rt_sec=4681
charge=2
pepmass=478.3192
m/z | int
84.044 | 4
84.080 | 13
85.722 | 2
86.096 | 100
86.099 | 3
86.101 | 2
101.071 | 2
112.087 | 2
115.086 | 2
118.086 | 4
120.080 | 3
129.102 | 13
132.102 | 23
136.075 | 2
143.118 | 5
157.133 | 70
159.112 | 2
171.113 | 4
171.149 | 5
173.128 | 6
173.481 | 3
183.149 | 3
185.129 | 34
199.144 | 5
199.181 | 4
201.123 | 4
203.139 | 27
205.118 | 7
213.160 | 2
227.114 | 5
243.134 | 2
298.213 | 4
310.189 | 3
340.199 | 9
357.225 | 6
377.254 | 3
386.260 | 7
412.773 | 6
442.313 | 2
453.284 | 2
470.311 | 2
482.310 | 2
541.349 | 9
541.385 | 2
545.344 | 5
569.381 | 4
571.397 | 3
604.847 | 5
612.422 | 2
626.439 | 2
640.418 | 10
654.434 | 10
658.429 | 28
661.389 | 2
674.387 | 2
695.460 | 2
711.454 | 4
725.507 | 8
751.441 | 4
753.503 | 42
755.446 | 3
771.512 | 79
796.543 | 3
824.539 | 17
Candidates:
1) AIISRLVAL [very strong]
Chemical formula: C44H82N12O11
Matched intensity: 79%
Bond coverage: 7 of 8
From protein: Protein TANC2 (TANC2, Q9HCD6)
Position in protein: 378-386
Taxon: Homo sapiens
Annotation: imm(L/I) at 86.096; imm(R-17) at 112.087; y(1) at 132.102; int(VA-28) at 143.118; a(2) at 157.133; int(VA) at 171.113; int(IS-28) at 173.128; b(2) at 185.129; int(IS) at 201.123; y(2) at 203.139; int(LV) at 213.160; b(3) at 298.213; int(ISR) at 357.225; b(7)^2+ at 377.254; y(7)^2+ at 386.260; b(8)^2+ at 412.773; int(IISR) at 470.311; b(5) at 541.349; y(5) at 571.397; a(6) at 626.439; y(6)-18 at 640.418; b(6) at 654.434; y(6) at 658.429; a(7) at 725.507; b(7) at 753.503; y(7) at 771.512; a(8) at 796.543; b(8) at 824.539

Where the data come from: Sample from Homo sapiens. Sample conditions: run type: fraction series; strain: SK-N-MC expressing HLA-A*02:01; material: cells; health: Ewing sarcoma; treatment: interferon gamma; dose: 100 IU/mL; time: 24 h; extract: HLA class I peptides (bb7.2 immunoprecipitation); fraction: 9. The experiment did not involve protease digestion of the sample. Spectra were recorded on Orbitrap Fusion using HCD fragmentation.